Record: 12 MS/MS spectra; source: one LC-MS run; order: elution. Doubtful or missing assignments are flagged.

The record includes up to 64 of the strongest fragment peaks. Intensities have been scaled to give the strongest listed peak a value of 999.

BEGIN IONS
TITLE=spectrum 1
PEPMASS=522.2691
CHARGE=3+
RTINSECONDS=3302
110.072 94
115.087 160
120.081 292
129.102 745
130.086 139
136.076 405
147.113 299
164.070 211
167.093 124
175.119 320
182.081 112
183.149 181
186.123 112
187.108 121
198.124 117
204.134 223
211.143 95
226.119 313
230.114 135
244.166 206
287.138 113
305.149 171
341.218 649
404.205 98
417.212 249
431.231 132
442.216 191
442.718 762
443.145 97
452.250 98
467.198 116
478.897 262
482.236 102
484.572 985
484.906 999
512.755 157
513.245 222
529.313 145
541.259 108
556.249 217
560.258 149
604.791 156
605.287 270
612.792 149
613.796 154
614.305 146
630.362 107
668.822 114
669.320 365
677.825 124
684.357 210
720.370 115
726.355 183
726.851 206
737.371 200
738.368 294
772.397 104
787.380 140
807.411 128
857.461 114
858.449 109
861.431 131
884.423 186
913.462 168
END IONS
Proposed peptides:
* LPQQQYSGH(cam)QPPK 75%
Fragment assignments: {"y12(3+) iso1": 484.906, "y12(3+)": 484.572, "y1-18": 129.102, "y3": 341.218, "immonium Y": 136.076, "y11-17(2+)": 669.320, "y1": 147.113, "y10-17(2+)": 605.287, "y2": 244.166, "y12(2+) iso1": 726.851, "b8-18": 884.423, "y12(2+)": 726.355, "a2": 183.149, "y10-18(2+)": 604.791, "y10(2+)": 613.796, "b10(2+)": 612.792, "y1-17": 130.086, "y7": 807.411, "y11(2+)": 677.825, "internal SGH(cam)Q": 467.198, "y6": 720.370, "y11-18(2+)": 668.822, "y9-17(2+)": 541.259, "internal PQQQ": 482.236, "y7(2+)": 404.205, "y4-17": 452.250, "b2": 211.143, "immonium H": 110.072}

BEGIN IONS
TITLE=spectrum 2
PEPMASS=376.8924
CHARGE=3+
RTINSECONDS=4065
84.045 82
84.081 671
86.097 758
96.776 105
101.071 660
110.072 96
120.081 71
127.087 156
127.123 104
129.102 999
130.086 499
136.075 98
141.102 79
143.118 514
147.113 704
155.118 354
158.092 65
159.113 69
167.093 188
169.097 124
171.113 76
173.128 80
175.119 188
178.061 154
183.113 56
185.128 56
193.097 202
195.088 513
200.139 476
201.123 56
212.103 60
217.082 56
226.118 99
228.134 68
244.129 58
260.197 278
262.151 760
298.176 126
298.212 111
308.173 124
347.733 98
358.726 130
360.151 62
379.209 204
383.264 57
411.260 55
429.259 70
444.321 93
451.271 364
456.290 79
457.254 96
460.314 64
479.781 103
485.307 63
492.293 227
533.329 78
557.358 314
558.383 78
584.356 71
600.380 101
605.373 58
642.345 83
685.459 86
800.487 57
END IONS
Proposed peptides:
* (cam)-AVTDKPSIIK 60%
Fragment assignments: {"y1-18": 129.102, "immonium L/I": 86.097, "y1": 147.113, "immonium K-17": 84.081, "a1": 101.071, "y1-17": 130.086, "a2": 200.139, "y8(2+)": 451.271, "y2": 260.197, "y9-17(2+)": 492.293, "internal PSI": 298.176, "y6": 685.459, "b2": 228.134, "y4": 460.314, "y7": 800.487, "internal PSII": 411.260}

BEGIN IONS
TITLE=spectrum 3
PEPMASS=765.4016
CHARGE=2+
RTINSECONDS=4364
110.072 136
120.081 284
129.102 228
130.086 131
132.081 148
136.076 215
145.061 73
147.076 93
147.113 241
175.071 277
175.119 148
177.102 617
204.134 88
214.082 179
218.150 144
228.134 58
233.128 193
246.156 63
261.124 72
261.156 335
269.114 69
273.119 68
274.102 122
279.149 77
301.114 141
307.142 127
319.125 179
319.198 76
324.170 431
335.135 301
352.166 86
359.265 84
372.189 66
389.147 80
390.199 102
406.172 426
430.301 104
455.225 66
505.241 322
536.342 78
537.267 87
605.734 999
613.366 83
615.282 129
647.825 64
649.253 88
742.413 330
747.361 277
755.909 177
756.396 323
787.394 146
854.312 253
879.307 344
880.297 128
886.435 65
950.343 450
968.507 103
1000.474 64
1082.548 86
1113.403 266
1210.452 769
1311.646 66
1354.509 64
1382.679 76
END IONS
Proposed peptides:
* RTLEIEPENQTAK via the M+1 peak 99%
Fragment assignments: {"b6": 742.413, "precursor-17(2+)": 756.396, "y1": 147.113, "y1-18": 129.102, "y7": 787.394, "y2": 218.150, "y1-17": 130.086, "b8": 968.507, "b9": 1082.548, "b5": 613.366, "b12": 1382.679, "y3": 319.198, "b11": 1311.646}

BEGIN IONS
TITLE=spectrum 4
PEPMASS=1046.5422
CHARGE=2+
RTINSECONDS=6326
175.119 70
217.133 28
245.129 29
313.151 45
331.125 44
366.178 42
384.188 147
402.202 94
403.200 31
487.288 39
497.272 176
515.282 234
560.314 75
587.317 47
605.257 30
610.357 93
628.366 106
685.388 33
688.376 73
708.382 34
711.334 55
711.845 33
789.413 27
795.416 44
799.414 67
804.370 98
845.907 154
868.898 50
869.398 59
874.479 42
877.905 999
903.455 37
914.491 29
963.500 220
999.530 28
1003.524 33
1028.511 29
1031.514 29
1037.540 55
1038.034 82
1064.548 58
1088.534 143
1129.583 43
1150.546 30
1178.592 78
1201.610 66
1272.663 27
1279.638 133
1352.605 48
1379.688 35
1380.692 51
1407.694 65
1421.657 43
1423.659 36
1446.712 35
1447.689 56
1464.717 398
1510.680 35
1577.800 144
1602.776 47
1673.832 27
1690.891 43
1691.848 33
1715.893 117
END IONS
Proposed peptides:
* SAATALIGQTNTPASGGAK(cam)YR 70%
Fragment assignments: {"y14": 1464.717, "b6": 515.282, "y9": 963.500, "b6-18": 497.272, "b5-18": 384.188, "y15": 1577.800, "y12": 1279.638, "b7": 628.366, "b5": 402.202, "b7-18": 610.357, "precursor-17(2+)": 1038.034, "y11": 1178.592, "y1": 175.119, "y13": 1407.694, "y10": 1064.548, "y14-17": 1447.689, "precursor-18(2+)": 1037.540, "b4-18": 313.151, "y7": 795.416, "y16": 1690.891, "b12": 1129.583, "a6": 487.288, "y14-18": 1446.712, "y6": 708.382, "b8": 685.388, "b10": 914.491}

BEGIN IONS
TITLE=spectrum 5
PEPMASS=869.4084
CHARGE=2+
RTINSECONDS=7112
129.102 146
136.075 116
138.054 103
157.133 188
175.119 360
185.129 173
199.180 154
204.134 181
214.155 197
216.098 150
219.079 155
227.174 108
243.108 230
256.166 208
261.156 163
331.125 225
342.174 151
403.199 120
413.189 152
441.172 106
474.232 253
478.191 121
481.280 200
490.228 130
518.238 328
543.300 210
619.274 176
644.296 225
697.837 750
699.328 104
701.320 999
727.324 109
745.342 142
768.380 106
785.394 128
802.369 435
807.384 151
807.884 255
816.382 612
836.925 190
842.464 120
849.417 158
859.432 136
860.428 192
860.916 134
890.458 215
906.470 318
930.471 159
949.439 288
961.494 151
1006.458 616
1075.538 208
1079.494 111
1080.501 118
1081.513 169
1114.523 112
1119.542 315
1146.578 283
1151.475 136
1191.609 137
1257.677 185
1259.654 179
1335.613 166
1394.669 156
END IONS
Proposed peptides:
* AIAM(ox)SELGFTPNND(cam)GK 50%
* AIAM(ox)SELGFTPNNDGK(cam) 20%
Localization is not certain.
Fragment assignments under the best match: {"y6": 701.320, "y9": 1006.458, "y7": 802.369, "y10": 1119.542, "y8": 949.439, "b3": 256.166, "a2": 157.133, "y2": 204.134, "b6": 619.274, "b2": 185.129, "y12": 1335.613, "y1-18": 129.102, "b5": 490.228, "b4": 403.199}

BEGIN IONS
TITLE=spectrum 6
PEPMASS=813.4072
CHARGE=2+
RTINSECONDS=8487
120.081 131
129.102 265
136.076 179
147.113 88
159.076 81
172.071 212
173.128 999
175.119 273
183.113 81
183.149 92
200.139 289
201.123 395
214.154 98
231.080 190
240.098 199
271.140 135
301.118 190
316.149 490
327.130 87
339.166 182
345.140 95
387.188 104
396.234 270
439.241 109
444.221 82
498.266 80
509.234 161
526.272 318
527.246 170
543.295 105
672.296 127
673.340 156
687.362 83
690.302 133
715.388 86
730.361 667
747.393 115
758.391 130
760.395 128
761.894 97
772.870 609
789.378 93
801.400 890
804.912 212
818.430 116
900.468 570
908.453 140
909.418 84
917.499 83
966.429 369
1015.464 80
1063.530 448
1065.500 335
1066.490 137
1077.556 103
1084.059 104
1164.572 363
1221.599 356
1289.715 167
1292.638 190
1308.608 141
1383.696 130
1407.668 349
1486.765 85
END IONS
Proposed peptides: no peptide assigned

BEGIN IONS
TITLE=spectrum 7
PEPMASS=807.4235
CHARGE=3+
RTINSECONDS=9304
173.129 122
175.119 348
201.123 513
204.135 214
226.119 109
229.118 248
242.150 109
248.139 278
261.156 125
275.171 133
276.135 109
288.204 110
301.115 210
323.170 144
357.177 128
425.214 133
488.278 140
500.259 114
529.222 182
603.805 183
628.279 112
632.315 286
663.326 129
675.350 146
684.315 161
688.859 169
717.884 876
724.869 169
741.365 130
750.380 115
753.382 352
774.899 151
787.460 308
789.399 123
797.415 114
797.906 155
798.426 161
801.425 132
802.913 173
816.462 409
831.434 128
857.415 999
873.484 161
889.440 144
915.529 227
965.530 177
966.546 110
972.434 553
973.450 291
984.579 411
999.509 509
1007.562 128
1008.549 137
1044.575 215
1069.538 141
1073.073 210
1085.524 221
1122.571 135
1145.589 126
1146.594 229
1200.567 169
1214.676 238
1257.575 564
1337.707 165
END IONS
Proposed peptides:
* (cam)-AFSQHLLNTHGIEVGGGLGSLAGK 50%
Fragment assignments: {"y16-18(2+)": 717.884, "y10": 816.462, "b13(2+)": 753.382, "b11(2+)": 632.315, "a2": 248.139, "y14": 1214.676, "y23(2+)": 1146.594, "y11": 915.529, "y12": 1044.575, "y2": 204.135, "y22(2+)": 1073.073, "b10(2+)": 603.805, "y20(2+)": 965.530, "b14(2+)": 802.913, "b12(2+)": 688.859, "y17-18(2+)": 774.899, "b9": 1069.538, "y3": 275.171, "precursor-18(3+)": 801.425, "b6": 741.365, "b15(2+)": 831.434, "b5": 628.279, "b2": 276.135, "internal LAG": 242.150}

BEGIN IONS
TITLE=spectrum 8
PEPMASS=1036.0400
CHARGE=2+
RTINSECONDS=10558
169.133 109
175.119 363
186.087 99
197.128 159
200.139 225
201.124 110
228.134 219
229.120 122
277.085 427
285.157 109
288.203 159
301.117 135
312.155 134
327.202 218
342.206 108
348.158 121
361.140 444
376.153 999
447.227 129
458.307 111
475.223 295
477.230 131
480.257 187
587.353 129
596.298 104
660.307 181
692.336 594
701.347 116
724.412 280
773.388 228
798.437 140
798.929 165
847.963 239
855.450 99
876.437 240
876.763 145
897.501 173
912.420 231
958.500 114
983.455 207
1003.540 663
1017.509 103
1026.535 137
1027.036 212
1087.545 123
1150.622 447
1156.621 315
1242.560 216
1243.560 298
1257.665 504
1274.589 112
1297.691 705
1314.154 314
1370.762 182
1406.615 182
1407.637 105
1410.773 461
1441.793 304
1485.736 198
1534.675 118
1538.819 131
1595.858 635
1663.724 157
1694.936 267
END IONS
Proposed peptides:
* M(ox)EVVGQLFDPTLHEAVLR via the M+1 peak 99%
Fragment assignments: {"b3": 376.153, "y11": 1297.691, "precursor-64(2+)": 1003.540, "y14": 1595.858, "y12": 1410.773, "y10": 1150.622, "b2": 277.085, "y1": 175.119, "b4": 475.223, "y6": 724.412, "y15": 1694.936, "y15(2+)": 847.963, "b7": 773.388, "precursor-18(2+) iso1": 1027.036, "b6": 660.307, "y16(2+)": 897.501, "y2": 288.203, "y14(2+)": 798.437, "precursor-18(2+)": 1026.535, "b3-64": 312.155, "a4": 447.227, "y5": 587.353, "internal EV": 229.120, "a3": 348.158, "y4": 458.307, "internal EV-28": 201.124, "internal VGQ": 285.157, "internal GQ": 186.087}

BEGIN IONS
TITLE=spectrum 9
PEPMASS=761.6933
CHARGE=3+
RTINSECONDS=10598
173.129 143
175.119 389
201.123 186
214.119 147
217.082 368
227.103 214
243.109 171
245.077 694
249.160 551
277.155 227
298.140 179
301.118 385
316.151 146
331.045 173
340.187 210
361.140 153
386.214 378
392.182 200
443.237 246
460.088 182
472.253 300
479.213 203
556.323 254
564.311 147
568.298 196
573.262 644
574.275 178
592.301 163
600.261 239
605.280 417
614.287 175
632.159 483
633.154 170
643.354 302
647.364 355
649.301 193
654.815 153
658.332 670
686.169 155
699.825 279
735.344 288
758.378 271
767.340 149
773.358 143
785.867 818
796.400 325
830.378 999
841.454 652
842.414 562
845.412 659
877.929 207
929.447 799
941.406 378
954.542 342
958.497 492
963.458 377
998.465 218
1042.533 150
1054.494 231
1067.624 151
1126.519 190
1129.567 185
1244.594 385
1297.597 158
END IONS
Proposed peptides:
* DELGNAITATGWLSSH(cam)PEGDR 75%
Fragment assignments: {"y14(2+)": 785.867, "b2": 245.077, "y5": 573.262, "y15(2+)": 842.414, "y1": 175.119, "y8": 941.406, "y18(2+)": 963.458, "a2": 217.082, "y13(2+)": 735.344, "y12(2+)": 699.825, "b6": 600.261, "y9": 1054.494, "y16(2+)": 877.929, "y11(2+)": 649.301, "internal GNA": 243.109, "y11": 1297.597, "y6": 767.340}

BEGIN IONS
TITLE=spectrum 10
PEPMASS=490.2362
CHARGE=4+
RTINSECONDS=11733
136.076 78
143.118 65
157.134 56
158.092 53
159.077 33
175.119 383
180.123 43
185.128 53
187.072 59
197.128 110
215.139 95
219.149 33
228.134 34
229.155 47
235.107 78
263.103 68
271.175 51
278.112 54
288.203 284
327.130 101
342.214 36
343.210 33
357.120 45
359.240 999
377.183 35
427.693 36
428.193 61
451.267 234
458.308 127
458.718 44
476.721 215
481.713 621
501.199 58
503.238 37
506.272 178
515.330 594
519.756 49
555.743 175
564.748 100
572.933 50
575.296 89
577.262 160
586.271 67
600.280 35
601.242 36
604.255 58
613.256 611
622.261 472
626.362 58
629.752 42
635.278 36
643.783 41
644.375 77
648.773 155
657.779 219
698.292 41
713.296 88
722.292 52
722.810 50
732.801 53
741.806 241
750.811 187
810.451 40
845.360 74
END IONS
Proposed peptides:
* EIATAYNVLDDAEGVALR and a calcium ion in place of two protons (+37.947 Da), position not fixed by the fragments 40%
Fragment assignments: {"y3": 359.240, "y5": 515.330, "y1": 175.119, "y2": 288.203, "y4": 458.308, "a2": 215.139, "immonium Y": 136.076, "y6": 644.375, "y6-18": 626.362, "y1-17": 158.092, "y2-17": 271.175, "y3(2+)": 180.123, "y3-17": 342.214, "internal YNV": 377.183, "internal GVA": 228.134}

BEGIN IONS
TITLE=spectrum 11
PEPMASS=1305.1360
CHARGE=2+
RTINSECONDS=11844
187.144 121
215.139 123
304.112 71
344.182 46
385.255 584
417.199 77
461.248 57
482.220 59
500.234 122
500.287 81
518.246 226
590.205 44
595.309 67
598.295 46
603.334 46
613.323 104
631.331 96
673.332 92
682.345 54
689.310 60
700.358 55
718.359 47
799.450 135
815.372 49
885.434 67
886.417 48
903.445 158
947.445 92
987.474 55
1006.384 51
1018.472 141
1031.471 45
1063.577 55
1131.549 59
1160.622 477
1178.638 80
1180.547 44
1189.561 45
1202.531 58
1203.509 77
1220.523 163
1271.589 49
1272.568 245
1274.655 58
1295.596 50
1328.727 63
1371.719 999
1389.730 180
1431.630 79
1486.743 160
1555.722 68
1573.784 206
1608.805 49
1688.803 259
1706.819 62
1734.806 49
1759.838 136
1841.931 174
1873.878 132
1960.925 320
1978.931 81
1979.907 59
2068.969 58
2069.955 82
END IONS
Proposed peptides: unidentified

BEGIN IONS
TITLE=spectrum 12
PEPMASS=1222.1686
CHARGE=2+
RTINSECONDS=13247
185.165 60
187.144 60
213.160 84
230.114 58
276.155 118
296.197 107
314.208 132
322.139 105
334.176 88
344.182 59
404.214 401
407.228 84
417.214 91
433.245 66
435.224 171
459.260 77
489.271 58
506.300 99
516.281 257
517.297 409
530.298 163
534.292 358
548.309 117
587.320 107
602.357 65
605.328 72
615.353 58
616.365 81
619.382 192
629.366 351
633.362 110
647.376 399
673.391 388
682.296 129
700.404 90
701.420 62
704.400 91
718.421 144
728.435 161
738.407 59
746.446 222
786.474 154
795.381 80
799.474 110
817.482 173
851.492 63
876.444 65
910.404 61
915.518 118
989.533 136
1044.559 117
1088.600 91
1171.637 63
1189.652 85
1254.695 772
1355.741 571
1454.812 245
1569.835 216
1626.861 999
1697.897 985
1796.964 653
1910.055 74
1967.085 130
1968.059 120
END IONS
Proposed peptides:
* LVTYGIVAGDVTPIEEIGVIGAKE 99%
Fragment assignments: {"y16": 1626.861, "y17": 1697.897, "y12": 1254.695, "y18": 1796.964, "y13": 1355.741, "y5": 517.297, "y4": 404.214, "b6": 647.376, "y7": 673.391, "b5": 534.292, "b6-18": 629.366, "b5-18": 516.281, "y14": 1454.812, "b7": 746.446, "y15": 1569.835, "a6": 619.382, "b8": 817.482, "internal TYGI": 435.224, "b7-18": 728.435, "y8": 786.474, "b10": 989.533, "b3": 314.208, "y20": 1967.085, "y2": 276.155, "y9": 915.518, "y10": 1044.559, "b8-18": 799.474, "b3-18": 296.197, "internal TYG": 322.139, "a5": 506.300, "b11": 1088.600, "internal YGI": 334.176, "b12": 1189.652, "b2": 213.160, "y6": 616.365, "b4-18": 459.260, "y19": 1910.055, "internal YGIV": 433.245, "b12-18": 1171.637, "a2": 185.165}

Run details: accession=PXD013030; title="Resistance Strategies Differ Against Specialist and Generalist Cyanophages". Recorded for this sample: organism: Synechococcus; treatment: cyanophage infection. Cleaved with trypsin. How were the spectra acquired? On Q Exactive, using HCD.